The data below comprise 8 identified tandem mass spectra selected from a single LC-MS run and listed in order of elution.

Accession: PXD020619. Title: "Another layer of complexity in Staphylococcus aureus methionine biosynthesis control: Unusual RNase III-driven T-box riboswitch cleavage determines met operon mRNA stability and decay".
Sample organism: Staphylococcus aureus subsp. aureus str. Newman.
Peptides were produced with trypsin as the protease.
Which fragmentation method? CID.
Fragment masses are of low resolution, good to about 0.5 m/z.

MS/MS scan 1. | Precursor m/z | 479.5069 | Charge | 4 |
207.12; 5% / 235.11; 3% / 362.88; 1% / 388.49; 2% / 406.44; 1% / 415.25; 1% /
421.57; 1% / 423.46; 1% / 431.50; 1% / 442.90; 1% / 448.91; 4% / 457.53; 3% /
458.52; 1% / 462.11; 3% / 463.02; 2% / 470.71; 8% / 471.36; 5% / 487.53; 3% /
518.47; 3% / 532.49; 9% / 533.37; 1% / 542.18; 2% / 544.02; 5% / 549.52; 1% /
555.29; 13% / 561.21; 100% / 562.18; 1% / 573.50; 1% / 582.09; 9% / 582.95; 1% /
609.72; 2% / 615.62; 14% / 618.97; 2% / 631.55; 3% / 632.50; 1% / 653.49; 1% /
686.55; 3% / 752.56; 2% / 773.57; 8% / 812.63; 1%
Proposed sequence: AYGAHNNTLGATLAGEVKK
Certainty: near certain, 99%
Next best: n/a
Source protein: Oligopeptidase F (NWMN_0870, A0A0H3KBV6) | Taxon: Staphylococcus aureus
Ion assignments: a2 = 207.12, b2 = 235.11, y10++ = 487.53, y15+++ = 518.47, y11++ = 544.02, y17-H2O+++ = 555.29, y17+++ = 561.21, y18+++ = 615.62, y6 = 631.55, y6 isotope = 632.50

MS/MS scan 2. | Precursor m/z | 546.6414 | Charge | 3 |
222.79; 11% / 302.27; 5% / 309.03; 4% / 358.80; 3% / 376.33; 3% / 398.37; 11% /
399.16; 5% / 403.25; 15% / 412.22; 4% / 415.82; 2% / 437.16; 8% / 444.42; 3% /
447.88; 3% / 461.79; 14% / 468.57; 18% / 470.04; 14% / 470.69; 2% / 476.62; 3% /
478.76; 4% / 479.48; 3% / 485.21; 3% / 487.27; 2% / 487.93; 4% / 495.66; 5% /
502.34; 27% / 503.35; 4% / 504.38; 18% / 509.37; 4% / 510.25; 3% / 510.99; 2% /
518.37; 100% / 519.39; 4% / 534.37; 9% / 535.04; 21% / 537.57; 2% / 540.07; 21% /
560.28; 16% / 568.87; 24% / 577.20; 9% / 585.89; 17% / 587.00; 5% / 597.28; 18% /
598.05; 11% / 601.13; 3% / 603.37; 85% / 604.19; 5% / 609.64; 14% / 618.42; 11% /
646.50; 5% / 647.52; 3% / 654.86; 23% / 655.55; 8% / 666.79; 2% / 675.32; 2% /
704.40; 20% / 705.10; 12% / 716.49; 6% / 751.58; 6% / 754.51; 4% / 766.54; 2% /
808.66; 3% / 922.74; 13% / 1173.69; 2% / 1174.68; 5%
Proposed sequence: VRLVPGEGNITVNNR
Certainty: near certain, 99%
Next best: n/a
Source protein: Small ribosomal subunit protein uS9 (rpsI, A6QJ59) | Taxon: Staphylococcus aureus
Ion assignments: y5++ = 302.27, y6++ = 358.80, b7++ = 376.33, y3 = 403.25, y7++ = 415.82, y8++ = 444.42, b9++ = 461.79, y4 = 502.34, y4 isotope = 503.35, b10++ = 518.37, b11++ = 568.87, y11++ = 585.89, y5 = 603.37, y5 isotope = 604.19, b12-H2O++ = 609.64, b12++ = 618.42, y6 = 716.49, b7 = 751.58, b8 = 808.66

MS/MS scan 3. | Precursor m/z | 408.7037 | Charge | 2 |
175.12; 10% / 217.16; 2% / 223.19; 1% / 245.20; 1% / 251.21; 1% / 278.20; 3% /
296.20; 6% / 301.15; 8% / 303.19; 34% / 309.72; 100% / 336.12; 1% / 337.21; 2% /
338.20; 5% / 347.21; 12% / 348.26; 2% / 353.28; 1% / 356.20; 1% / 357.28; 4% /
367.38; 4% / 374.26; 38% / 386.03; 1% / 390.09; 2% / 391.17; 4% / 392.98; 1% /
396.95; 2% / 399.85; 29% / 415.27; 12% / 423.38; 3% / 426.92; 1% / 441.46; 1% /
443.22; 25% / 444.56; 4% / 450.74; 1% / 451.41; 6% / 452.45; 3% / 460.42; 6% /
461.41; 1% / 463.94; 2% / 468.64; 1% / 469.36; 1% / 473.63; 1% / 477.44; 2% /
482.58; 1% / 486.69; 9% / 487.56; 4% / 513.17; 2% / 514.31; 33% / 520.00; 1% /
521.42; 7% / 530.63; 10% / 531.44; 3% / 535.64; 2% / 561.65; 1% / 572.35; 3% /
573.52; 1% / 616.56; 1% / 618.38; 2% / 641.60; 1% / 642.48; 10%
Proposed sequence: [Gln->pyro-Glu]-QSPFAQR
Certainty: near certain, 99%
Next best: n/a
Source protein: 5-methyltetrahydropteroyltriglutamate--homocysteine methyltransferase (metE, A6QE38) | Taxon: Staphylococcus aureus
Ion assignments: y1 = 175.12, b3-H2O = 278.20, b3 = 296.20, y2 = 303.19, y5++ = 309.72, y3-NH3 = 357.28, y3 = 374.26, p-H2O++ = 399.85, a4 = 415.27, b4 = 443.22, b5 = 514.31, y4 = 521.42, b6 = 642.48

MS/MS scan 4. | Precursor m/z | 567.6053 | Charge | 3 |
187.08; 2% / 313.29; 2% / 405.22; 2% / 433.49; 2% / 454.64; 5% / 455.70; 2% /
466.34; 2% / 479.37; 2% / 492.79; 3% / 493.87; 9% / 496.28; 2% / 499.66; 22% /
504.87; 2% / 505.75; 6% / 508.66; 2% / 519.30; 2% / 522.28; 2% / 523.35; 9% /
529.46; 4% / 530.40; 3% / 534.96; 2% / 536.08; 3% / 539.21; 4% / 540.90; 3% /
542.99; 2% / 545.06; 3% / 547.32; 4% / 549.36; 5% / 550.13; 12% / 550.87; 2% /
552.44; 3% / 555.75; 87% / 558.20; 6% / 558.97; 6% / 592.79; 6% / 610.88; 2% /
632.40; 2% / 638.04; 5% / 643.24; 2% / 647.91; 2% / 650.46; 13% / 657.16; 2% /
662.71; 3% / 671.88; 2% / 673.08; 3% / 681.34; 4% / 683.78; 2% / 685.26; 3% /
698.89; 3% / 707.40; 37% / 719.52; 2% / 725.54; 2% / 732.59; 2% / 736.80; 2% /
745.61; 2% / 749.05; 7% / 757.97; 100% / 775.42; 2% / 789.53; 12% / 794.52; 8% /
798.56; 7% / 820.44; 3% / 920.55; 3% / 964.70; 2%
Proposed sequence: DATNDFEYLEEVKK
Certainty: near certain, 99%
Next best: n/a
Source protein: 4-hydroxy-tetrahydrodipicolinate synthase (dapA, A6QGU6) | Taxon: Staphylococcus aureus
Ion assignments: b2 = 187.08, y12-H2O+++ = 499.66, y13-H2O+++ = 523.35, y9++ = 592.79, y5 = 632.40, y10++ = 650.46, y11++ = 707.40, y6 = 745.61, y12++ = 757.97

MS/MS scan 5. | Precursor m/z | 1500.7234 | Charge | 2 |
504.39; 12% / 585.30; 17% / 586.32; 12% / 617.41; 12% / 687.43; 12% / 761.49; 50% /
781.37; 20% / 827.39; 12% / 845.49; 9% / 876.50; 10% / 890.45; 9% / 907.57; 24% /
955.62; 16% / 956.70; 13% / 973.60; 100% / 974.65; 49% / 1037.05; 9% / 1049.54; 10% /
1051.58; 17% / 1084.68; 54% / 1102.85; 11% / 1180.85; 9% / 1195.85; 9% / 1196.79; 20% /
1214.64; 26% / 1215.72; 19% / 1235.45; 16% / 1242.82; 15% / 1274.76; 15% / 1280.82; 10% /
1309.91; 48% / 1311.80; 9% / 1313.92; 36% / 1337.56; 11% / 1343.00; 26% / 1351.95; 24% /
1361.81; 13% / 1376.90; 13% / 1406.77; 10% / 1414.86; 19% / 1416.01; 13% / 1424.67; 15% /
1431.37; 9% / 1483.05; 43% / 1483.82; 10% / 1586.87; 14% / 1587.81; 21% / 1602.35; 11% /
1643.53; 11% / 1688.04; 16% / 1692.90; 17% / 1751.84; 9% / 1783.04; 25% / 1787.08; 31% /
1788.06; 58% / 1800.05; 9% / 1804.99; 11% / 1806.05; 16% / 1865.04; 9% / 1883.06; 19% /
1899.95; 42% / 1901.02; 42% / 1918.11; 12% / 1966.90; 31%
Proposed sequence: NNAGTGHAALC[Carbamidomethyl]ELNYTVLQPDGSIDIEK
Certainty: very likely, 90%
Next best: n/a
Source protein: Probable malate:quinone oxidoreductase 2 (mqo2, P65424) | Taxon: Staphylococcus aureus
Ion assignments: y4 = 504.39, y5 = 617.41, y6-NH3 = 687.43, y7 = 761.49, y8 = 876.50, b10-NH3 = 890.45, b10 = 907.57, y9-H2O = 955.62, y9 = 973.60, y9 isotope = 974.65, b11-H2O = 1049.54, y10-NH3 = 1084.68, b12 or y11-H2O = 1196.79, y11 = 1214.64, y11 isotope = 1215.72, b13 = 1309.91, y12 = 1313.92, b14-NH3 = 1406.77, y13 = 1414.86, y13 isotope = 1416.01, b15 = 1586.87, b16 = 1688.04, b17 = 1787.08, y16-NH3 = 1788.06, y16 = 1804.99, b18-NH3 = 1883.06, b18 = 1899.95, b18 isotope = 1901.02

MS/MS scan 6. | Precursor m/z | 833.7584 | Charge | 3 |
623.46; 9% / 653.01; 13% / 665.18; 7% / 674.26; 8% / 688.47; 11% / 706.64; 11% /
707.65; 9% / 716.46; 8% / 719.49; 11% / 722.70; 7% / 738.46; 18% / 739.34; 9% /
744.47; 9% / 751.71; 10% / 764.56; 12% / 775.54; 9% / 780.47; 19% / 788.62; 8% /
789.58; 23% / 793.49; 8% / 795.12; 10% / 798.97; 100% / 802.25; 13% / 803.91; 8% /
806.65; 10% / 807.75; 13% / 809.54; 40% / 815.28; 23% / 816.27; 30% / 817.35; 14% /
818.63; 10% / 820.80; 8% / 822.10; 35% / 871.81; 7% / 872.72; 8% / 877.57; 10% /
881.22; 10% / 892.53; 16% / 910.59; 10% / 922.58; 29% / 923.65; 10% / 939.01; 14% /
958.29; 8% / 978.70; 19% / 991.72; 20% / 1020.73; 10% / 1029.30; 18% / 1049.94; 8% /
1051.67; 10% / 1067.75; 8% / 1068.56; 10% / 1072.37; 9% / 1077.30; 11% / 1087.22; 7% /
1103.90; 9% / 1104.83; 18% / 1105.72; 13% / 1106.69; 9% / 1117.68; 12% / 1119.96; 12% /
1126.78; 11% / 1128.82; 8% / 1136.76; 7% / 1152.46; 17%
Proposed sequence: LNQTVKEDFSNATELADYLVTK
Certainty: near certain, 99%
Next best: n/a
Source protein: Argininosuccinate lyase (argH, A6QFH1) | Taxon: Staphylococcus aureus
Ion assignments: y5 = 623.46, b12++ = 674.26, y6 = 738.46, y6 isotope = 739.34, b14++ = 789.58, y7 = 809.54, b16-H2O++ = 872.72, y8 = 922.58, y8 isotope = 923.65, b17++ = 939.01, b18++ = 1020.73, y9 = 1051.67, b19++ = 1077.30, b20++ = 1126.78, y20++ = 1136.76

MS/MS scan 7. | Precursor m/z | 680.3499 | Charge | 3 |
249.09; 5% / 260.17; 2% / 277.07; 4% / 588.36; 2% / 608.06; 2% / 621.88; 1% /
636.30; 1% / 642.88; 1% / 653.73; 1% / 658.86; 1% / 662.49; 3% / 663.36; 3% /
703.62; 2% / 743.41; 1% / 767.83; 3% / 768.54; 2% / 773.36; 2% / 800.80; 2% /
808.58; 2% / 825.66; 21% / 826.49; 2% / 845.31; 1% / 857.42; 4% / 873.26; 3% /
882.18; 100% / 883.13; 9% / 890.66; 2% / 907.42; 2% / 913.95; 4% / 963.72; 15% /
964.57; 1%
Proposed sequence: IYLDENELLKDFGNDIK
Certainty: very likely, 90%
Next best: n/a
Source protein: tRNA pseudouridine synthase A (truA, A6QJ61) | Taxon: Staphylococcus aureus
Ion assignments: a2 = 249.09, b2 = 277.07, y13++ = 767.83, y14++ = 825.66, y15++ = 882.18, y16++ = 963.72

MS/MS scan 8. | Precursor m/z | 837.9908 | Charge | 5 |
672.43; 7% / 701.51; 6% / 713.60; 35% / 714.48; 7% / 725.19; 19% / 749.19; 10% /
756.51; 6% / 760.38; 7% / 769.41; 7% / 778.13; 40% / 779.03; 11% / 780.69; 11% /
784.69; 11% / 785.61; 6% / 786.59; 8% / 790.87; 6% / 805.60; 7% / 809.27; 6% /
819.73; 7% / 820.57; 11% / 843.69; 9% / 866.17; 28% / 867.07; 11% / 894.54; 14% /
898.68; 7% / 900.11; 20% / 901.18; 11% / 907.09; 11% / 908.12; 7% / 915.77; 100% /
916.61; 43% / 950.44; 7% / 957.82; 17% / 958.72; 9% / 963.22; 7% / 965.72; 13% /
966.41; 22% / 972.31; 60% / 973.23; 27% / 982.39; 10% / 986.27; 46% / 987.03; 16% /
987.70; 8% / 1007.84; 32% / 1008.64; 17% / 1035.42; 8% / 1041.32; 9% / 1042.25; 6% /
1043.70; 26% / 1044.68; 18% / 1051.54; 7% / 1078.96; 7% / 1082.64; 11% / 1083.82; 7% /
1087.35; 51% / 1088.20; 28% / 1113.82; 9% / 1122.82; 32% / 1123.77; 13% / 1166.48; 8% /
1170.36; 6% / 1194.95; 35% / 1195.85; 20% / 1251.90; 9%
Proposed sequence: FNKEGYNVVDHYTYVLASDGDLMEGISHEAASFAGHNK
Certainty: very likely, 90%
Next best: n/a
Source protein: Transketolase (tkt, P66962) | Taxon: Staphylococcus aureus
Ion assignments: y14++ = 713.60, y7 = 760.38, y15++ = 778.13, b13++ = 784.69, y23+++ = 786.59, b14++ = 866.17, y17++ = 900.11, b15++ = 915.77, b16++ = 972.31, y19++ = 986.27, y28+++ or b17++ = 1007.84, y20++ = 1043.70, b9 = 1051.54, y21++ = 1087.35, y22++ = 1122.82, b10 = 1166.48, b21++ = 1194.95